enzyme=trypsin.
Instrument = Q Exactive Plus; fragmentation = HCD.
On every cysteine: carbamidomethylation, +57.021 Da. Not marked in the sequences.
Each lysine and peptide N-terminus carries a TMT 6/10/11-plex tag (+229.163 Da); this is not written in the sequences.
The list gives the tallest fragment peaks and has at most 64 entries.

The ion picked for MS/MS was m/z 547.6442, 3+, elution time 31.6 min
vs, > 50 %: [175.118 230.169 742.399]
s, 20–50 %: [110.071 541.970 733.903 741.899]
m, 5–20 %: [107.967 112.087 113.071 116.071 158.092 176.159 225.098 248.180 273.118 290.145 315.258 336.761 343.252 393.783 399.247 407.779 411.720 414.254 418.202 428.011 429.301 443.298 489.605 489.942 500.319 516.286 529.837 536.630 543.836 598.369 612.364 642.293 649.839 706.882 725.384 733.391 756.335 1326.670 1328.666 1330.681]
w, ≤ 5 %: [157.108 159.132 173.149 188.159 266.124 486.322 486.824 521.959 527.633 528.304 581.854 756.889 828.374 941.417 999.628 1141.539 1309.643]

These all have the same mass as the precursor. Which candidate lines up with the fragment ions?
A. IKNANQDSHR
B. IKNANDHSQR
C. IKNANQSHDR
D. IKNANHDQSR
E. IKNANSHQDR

Option: E; peptide: IKNANSHQDR. Counting the matched b and y ions gives 11 for A, 11 for B, 12 for C, 11 for D and 15 for E.

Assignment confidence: 99%
Marked peaks: 110.071 imm H, 112.087 imm R-NH3, 157.108 y1-H2O, 158.092 y1-NH3, 175.118 y1, 225.098 SH internal, 230.169 intact tag, 266.124 HQ internal, 273.118 y2-NH3, 290.145 y2, 315.258 a1, 343.252 b1, 407.779 b3++, 418.202 y3, 443.298 b4++, 500.319 b5++, 541.970 p-NH3+++, 543.836 b6++, 612.364 b7++, 642.293 y5, 649.839 y9++, 733.903 b9++, 756.335 y6, 941.417 y8, 999.628 b5